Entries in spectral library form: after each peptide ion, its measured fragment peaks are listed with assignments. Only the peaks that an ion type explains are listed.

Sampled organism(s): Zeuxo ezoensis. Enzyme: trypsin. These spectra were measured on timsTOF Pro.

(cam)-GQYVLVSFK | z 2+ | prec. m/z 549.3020
  263.139;3 "YV internal"
  277.156;4 "y2-NH3"
  294.179;5 "y2"
  381.214;17 "y3"
  406.174;6 "b3"
  475.289;8 "YVLV internal"
  477.246;11 "a4"
  480.283;28 "y4"
  505.234;4 "b4"
  593.361;55 "y5"
  618.325;9 "b5"
  692.432;45 "y6"
  837.485;4 "y7-H2O"
  855.492;100 "y7"
  965.532;32 "y8-H2O"
  983.553;6 "y8"
Estimated confidence: 85%

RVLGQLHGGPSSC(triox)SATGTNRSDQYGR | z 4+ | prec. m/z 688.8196
  429.222;1 "GTNR internal"
  431.256;2 "b8++"
  498.228;2 "y8++"
  508.288;2 "b10++"
  542.797;2 "b11-H2O++"
  595.319;4 "b12++"
  663.315;16 "y12++"
  667.419;4 "b6"
  725.323;2 "y6"
  776.343;2 "y22+++"
  800.375;2 "b16++"
  828.892;1 "b17++"
  841.043;4 "b24+++"
  870.397;2 "b18-H2O++"
  918.528;7 "b9"
  1043.433;2 "y20++"
  1153.541;24 "y10"
  1254.584;9 "y11"
  1412.637;31 "y13"
  1427.657;9 "b14"
  2752.263;100 "precursor"
Estimated confidence: 85%